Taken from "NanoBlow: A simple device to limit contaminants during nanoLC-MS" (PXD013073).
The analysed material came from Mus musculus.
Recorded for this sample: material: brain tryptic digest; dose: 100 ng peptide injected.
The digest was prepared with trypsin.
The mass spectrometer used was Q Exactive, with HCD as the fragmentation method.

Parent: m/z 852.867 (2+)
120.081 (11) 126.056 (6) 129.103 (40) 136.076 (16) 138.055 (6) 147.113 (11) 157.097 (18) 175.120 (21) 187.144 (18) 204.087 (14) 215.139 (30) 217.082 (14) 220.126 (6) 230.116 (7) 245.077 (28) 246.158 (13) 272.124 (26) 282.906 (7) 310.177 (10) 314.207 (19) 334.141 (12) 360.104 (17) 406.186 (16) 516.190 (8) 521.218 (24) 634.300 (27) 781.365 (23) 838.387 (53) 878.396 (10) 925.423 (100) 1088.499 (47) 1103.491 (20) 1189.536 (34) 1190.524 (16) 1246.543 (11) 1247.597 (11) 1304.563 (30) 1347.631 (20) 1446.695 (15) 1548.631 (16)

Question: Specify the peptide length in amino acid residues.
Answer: The peptide has 15 residues.

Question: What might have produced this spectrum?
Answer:
1. GVN[Deamidated]EDTYSGFLDC[Carbamidomethyl]AR	0.99

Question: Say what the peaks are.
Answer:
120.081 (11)[imm F] 126.056 (6)[unknown] 129.103 (40)[a2] 136.076 (16)[imm Y] 138.055 (6)[unknown] 147.113 (11)[unknown] 157.097 (18)[b2] 175.120 (21)[y1] 187.144 (18)[unknown] 204.087 (14)[unknown] 215.139 (30)[unknown] 217.082 (14)[int(DT)] 220.126 (6)[unknown] 230.116 (7)[unknown] 245.077 (28)[int(N[Deamidated]E)] 246.158 (13)[y2] 272.124 (26)[b3] 282.906 (7)[unknown] 310.177 (10)[unknown] 314.207 (19)[unknown] 334.141 (12)[unknown] 360.104 (17)[int(N[Deamidated]ED)] 406.186 (16)[y3] 516.190 (8)[b5] 521.218 (24)[y4] 634.300 (27)[y5] 781.365 (23)[y6] 838.387 (53)[y7] 878.396 (10)[unknown] 925.423 (100)[y8] 1088.499 (47)[unknown] 1103.491 (20)[unknown] 1189.536 (34)[y10] 1190.524 (16)[unknown] 1246.543 (11)[unknown] 1247.597 (11)[unknown] 1304.563 (30)[y11] 1347.631 (20)[unknown] 1446.695 (15)[unknown] 1548.631 (16)[y13]

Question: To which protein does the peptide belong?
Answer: Mitochondrial glutamate carrier 1 (Slc25a22, Q9D6M3), residues 259 to 273.

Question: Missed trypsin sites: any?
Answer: It has none.

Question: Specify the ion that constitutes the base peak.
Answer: It is y8 at m/z 925.423: the last 8 residues (SGFLDCAR), charge 1+.

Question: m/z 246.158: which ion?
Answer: m/z 246.158, ion y2, the last 2 residues (AR), charge 1+.